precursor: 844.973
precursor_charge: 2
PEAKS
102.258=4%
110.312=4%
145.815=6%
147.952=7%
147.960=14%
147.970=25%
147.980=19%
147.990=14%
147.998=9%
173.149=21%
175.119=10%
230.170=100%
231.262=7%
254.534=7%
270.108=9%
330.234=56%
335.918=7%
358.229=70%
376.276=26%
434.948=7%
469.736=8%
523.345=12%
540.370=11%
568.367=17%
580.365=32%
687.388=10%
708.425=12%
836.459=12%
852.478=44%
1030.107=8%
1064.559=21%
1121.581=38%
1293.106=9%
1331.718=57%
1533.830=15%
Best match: [+229.1629]-QPLGPDGSQGFK[+229.1629] (confidence 99%)
Chemical formula: C70[13C]8H123N17[15N]2O22
Theoretical neutral mass: 1687.9299 Da
Share of listed intensity explained: 71%
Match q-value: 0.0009
Protein's organism: Canis lupus
Order not fixed by the main ion series: P2-L3, P5-D6, G7-S8
Assigned peaks: whole tag at 230.170, b1 at 358.229, y11 at 1331.718, a1 at 330.234, y6 at 852.478, y9 at 1121.581, y3 at 580.365, y1 at 376.276, y8 at 1064.559, b3 at 568.367, prec-NH3^2 at 836.459, y4 at 708.425, y2 at 523.345, a3 at 540.370, internal GPD at 270.108

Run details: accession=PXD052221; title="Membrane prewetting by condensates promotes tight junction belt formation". Biological source: Canis lupus familiaris. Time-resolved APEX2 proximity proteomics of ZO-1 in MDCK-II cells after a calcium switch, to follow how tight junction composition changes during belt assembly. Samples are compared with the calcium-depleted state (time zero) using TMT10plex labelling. The sample: strain: MDCK-II. Cleaved with trypsin. Note that the instrument was Orbitrap Fusion Lumos.